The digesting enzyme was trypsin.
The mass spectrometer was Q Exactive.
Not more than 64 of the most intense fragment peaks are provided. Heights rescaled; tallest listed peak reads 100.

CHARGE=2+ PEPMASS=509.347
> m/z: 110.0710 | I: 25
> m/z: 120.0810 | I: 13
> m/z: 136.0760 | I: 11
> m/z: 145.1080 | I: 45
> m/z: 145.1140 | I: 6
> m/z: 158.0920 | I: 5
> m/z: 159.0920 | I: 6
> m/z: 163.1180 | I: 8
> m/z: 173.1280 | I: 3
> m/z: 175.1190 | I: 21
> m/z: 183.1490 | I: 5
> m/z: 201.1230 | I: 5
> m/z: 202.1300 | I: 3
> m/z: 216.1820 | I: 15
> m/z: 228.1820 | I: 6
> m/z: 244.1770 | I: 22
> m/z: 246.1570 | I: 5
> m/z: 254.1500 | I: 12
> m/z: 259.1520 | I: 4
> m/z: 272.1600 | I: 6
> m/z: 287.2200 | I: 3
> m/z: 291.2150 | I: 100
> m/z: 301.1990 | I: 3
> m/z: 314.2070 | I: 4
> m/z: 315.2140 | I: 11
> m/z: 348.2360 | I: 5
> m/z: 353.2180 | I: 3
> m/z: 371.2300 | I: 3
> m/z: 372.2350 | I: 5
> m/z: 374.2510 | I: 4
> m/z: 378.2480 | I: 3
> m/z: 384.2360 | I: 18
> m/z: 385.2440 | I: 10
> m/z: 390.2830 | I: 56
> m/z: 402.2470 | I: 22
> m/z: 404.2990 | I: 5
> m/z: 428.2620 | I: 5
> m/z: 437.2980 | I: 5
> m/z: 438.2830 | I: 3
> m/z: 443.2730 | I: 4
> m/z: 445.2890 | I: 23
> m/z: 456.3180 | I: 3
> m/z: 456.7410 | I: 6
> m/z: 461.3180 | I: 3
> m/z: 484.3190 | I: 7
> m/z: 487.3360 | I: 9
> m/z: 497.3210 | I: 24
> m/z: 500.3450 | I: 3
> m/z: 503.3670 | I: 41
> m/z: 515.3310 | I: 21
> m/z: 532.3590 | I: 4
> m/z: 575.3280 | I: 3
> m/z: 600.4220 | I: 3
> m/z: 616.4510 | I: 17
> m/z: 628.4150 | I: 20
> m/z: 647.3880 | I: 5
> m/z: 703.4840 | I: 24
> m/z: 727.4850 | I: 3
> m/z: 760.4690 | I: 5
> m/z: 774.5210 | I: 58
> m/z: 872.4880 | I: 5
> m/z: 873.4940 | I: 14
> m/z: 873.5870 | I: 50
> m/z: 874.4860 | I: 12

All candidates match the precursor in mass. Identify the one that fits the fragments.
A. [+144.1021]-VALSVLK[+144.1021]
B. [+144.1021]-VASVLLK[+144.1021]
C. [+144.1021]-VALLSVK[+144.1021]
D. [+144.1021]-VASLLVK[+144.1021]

[+144.1021]-VASLLVK[+144.1021], listed as D. Matched b and y fragment ions: 9 for A, 9 for B, 8 for C and 12 for D.

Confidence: very strong
Assignments:
y1+	291.2150
y2+	390.2830
y3+	503.3670
y4+	616.4510
y5+	703.4840
y6+	774.5210
b1+	244.1770
b2+	315.2140
b3+	402.2470
b4+	515.3310
b5+	628.4150
b6+	727.4850
b3-H2O+	384.2360
b4-H2O+	497.3210
a1+	216.1820
a2+	287.2200
a3+	374.2510
a4+	487.3360
a5+	600.4220
precursor-H2O++	500.3450
internal-SL-CO	173.1280
internal-SL	201.1230
internal-ASL-H2O	254.1500
internal-ASL	272.1600
internal-SLL	314.2070
internal-ASLL	385.2440
intact tag	145.1080